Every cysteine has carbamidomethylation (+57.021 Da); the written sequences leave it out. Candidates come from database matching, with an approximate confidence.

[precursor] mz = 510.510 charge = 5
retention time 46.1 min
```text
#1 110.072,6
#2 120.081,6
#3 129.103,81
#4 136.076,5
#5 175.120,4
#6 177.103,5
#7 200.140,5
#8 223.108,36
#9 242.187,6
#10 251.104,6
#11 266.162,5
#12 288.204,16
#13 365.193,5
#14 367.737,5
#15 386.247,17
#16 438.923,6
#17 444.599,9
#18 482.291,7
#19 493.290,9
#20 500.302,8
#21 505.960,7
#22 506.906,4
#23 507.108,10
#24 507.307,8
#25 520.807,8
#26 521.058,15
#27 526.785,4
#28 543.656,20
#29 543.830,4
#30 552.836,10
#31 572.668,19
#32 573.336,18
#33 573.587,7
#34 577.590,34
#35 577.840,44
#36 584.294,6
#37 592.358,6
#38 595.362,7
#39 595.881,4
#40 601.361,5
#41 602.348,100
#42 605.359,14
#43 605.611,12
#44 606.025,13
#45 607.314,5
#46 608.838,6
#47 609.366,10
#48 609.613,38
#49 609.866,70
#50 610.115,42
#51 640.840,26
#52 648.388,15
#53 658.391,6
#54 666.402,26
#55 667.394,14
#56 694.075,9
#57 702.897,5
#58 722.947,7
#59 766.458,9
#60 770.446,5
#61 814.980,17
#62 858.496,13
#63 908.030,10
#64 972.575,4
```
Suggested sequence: LKNLHKVSPSLKGFLDRLLVRD, 0.99
PTMs: none | Theoretical neutral mass: 2547.5013 Da | Explained intensity: 37% | Species: Homo sapiens
Peak assignments: 602.348: y10^2, 666.402: y11^2, 543.656: y14^3, 572.668: y15^3, 814.980: y14^2, 386.247: y6^2, 648.388: y17^3, 858.496: y15^2, 507.108: precursor-17^5, 552.836: b10^2, 908.030: y16^2, 766.458: y13^2, 493.290: KNLH internal, 444.599: y11^3, 694.075: y18^3, 500.302: y8^2, 507.307: precursor-17^5 M+1, 482.291: y12^3, 120.081: imm(F), 110.072: imm(H), 242.187: b2, 365.193: NLH internal, 367.737: b6^2, 506.906: precursor-18^5, 543.830: b10-18^2

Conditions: Source species: Homo sapiens. Fragmentation technique: HCD.